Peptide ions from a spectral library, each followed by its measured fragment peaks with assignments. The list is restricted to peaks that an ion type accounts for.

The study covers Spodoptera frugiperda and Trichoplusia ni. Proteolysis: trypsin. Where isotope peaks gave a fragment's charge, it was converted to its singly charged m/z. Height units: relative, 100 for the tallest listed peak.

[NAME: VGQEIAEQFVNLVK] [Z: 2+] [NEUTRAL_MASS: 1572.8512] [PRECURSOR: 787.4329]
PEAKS
147.113 7 = y1; 157.097 6 = b2; 186.088 13 = int GQ; 246.181 8 = y2; 258.109 15 = int QE; 285.156 26 = b3
315.130 23 = int GQE; 327.203 6 = int VNL; 329.146 7 = int AEQ; 359.266 5 = y3; 371.193 4 = int QEI; 397.171 5 = b4-17
414.198 27 = b4; 428.214 7 = int GQEI; 473.309 22 = y4; 476.213 6 = int AEQF; 527.285 5 = b5; 572.377 12 = y5
719.448 16 = y6; 830.477 9 = y7-17; 847.505 18 = y7; 976.547 37 = y8; 1030.561 7 = y9-17; 1047.584 100 = y9
1160.669 43 = y10; 1271.700 6 = y11-18; 1289.711 30 = y11; 1399.761 7 = y12-18; 1474.793 5 = y13
END
Estimated confidence: 99%

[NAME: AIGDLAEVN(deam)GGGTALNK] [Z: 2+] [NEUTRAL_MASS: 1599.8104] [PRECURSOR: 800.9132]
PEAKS
129.102 8 = y1-18; 157.134 55 = a2; 185.128 17 = b2; 261.155 11 = y2; 286.141 42 = int IGD; 326.136 50 = int EVN(deam)-18
344.145 55 = int EVN(deam); 357.176 43 = b4; 470.258 14 = b5; 717.393 41 = y8; 832.420 100 = y9; 931.481 35 = y10
1060.529 38 = y11; 1131.560 41 = y12; 1244.629 11 = y13
END
Estimated confidence: 99%